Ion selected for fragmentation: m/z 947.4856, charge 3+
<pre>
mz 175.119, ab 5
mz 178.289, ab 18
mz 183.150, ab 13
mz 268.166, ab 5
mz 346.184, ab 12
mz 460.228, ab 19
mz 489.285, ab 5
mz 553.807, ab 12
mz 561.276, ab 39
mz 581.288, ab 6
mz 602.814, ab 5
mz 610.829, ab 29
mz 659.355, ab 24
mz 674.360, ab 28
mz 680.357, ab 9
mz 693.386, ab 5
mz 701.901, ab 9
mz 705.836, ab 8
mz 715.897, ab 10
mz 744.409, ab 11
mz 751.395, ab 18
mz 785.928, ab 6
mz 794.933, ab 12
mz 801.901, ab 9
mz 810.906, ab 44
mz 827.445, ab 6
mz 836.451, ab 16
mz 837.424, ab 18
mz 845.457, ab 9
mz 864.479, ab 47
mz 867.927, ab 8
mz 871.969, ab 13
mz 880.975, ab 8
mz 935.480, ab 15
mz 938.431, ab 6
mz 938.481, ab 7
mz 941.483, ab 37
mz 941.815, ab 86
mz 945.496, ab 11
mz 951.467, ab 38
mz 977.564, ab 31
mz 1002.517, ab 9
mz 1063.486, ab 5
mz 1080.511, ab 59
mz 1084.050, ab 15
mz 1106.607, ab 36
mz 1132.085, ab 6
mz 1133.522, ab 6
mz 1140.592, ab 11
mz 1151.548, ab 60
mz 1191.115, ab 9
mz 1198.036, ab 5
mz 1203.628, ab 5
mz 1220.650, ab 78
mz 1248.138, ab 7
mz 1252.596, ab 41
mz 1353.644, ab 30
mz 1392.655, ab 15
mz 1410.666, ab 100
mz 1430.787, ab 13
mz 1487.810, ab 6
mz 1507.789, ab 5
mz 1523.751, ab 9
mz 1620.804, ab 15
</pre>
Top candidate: LGLHC(+57.02)VALLENPIGTTAENYLTNGNR
Confidence: high, 99%
Modifications: carbamidomethylation on C5; Formula: C122H198N36O40S; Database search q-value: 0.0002; Species: Escherichia coli
Peak annotations: y1 = 175.119, internal PIG = 268.166, y3 = 346.184, y4 = 460.228, b9 2+ = 489.285, b10 2+ = 553.807, y5 = 561.276, b5 = 581.288, b11 2+ = 610.829, b12 2+ = 659.355, y6 = 674.360, b6 = 680.357, y13 2+ = 705.836, b13 2+ = 715.897, b14 2+ = 744.409, b7 = 751.395, b15-H2O 2+ = 785.928, b15 2+ = 794.933, y15-H2O 2+ = 801.901, y15 2+ = 810.906, b16-H2O 2+ = 836.451, y7 = 837.424, b16 2+ = 845.457, b8 = 864.479, y16 2+ = 867.927, b17-H2O 2+ = 871.969, b17 2+ = 880.975, precursor-H2O 3+ = 941.483, precursor-NH3 3+ = 941.815, b18 2+ = 945.496, y8 = 951.467, b9 = 977.564, b19 2+ = 1002.517, y9-NH3 = 1063.486, y9 = 1080.511, b20 2+ = 1084.050, b10 = 1106.607, b21-NH3 2+ = 1132.085, b21 2+ = 1140.592, y10 = 1151.548, b22 2+ = 1191.115, b11-NH3 = 1203.628, b11 = 1220.650, b23 2+ = 1248.138, y11 = 1252.596, y12 = 1353.644, y13-H2O = 1392.655, y13 = 1410.666, b13 = 1430.787, b14 = 1487.810, y14 = 1523.751, y15 = 1620.804

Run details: Sample: Escherichia coli. Recorded for this sample: fraction: peptide SEC fraction 7. Digestion: trypsin. Setup: Orbitrap Fusion Lumos, HCD.